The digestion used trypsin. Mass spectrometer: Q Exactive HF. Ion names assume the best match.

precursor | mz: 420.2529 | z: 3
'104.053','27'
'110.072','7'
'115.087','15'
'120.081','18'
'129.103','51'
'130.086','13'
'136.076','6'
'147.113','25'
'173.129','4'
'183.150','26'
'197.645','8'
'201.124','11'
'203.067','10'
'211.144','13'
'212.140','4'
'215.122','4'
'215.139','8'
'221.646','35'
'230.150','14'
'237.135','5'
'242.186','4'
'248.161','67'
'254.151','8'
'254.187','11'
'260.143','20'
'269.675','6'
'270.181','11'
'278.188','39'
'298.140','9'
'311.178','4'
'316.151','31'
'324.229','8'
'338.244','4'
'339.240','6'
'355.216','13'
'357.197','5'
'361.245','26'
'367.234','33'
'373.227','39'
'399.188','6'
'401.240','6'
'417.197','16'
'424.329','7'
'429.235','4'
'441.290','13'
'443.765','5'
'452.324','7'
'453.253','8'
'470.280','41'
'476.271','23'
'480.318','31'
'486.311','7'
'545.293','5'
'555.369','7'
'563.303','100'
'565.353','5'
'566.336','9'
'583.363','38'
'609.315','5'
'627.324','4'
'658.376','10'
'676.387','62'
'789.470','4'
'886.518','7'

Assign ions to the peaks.
147.113 [y1 +K]; 248.161 [y2 +T]; 361.245 [y3 +I]; 476.271 [y4 +D]; 563.303 [y5 +S]; 676.387 [y6 +L]; 789.470 [y7 +L]; 886.518 [y8 +P]; 443.765 [y8++]; 260.143 [b2 +MK]; 373.227 [b3 +I]; 470.280 [b4 +P]; 583.363 [b5 +L]; 129.103 [y1-H2O]; 130.086 [y1-NH3]; 230.150 [y2-H2O]; 545.293 [y5-H2O]; 658.376 [y6-H2O]; 355.216 [b3-H2O]; 453.253 [b4-NH3]; 565.353 [b5-H2O]; 566.336 [b5-NH3]; 555.369 [a5]; 173.129 [internal-LS-CO]; 183.150 [internal-IP-CO]; 201.124 [internal-LS]; 203.067 [internal-SD]; 211.144 [internal-IP]; 215.139 [internal-IT]; 242.186 [internal-KI]; 298.140 [internal-LSD-H2O]; 316.151 [internal-LSD]; 324.229 [internal-IPL]; 339.240 [internal-KIP]; 417.197 [internal-SDIT]; 429.235 [internal-LLSD]; 452.324 [internal-KIPL]; 104.053 [immonium M]

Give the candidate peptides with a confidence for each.
MKIPLLSDITK
Estimated confidence: 99%
Alternative assignments: none

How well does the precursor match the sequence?
The computed m/z is 420.2528; the error is therefore +0.2 ppm.

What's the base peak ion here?
The peak at m/z 563.303 is y5: the last 5 residues (SDITK), charge 1+.

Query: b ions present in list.
b2, b3, b4 and b5.

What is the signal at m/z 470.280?
The signal at m/z 470.280 corresponds to b4, namely the first 4 residues (MKIP), charge 1+.